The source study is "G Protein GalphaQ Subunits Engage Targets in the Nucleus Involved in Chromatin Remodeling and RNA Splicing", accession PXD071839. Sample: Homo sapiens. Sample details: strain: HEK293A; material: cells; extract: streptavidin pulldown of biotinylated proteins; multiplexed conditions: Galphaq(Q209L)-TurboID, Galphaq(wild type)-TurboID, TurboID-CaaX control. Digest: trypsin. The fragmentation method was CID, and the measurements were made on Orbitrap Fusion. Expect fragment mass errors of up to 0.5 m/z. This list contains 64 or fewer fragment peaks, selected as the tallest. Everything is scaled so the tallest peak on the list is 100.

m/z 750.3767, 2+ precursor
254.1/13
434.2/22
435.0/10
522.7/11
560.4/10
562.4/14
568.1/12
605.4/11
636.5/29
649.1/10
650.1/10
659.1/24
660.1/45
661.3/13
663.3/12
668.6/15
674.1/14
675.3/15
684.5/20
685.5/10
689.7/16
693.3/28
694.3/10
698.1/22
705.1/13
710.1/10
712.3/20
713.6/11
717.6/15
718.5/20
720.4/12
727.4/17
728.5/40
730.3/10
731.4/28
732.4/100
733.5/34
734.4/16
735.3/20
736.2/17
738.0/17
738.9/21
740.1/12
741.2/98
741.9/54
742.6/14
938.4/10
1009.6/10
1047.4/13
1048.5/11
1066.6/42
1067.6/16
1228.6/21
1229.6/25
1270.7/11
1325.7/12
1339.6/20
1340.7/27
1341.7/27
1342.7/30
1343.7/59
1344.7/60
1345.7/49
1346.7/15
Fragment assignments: 938.4 y9, 1009.6 y10 +A, 1066.6 y11 +G, 434.2 b1 +[+304.2071]-E, 562.4 b3 +GA, 663.3 b4 +T, 1325.7 b11, 732.4 b5-H2O, 741.2 p-H2O^2, 733.5 b5-H2O M+1, 1067.6 y11 M+1
Call: [+304.2071]-EGATSC[+57.0215]SASGIR (confidence 0.90)
Modified residues: a TMTpro tag on the N-terminus and carbamidomethylation on C6 | Molecular formula: C53[13C]7H103N17[15N]2O23S | Monoisotopic mass: 1498.7370 Da | Mass error: +1.2 ppm | Share of listed intensity explained: 25% | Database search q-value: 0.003 | Protein match: Zinc finger SWIM domain-containing protein 8 (ZSWIM8, A7E2V4) | Position in protein: 1436-1447 | Precursor neutral mass: 1498.739 Da | Order not shown by the fragments: S5-I11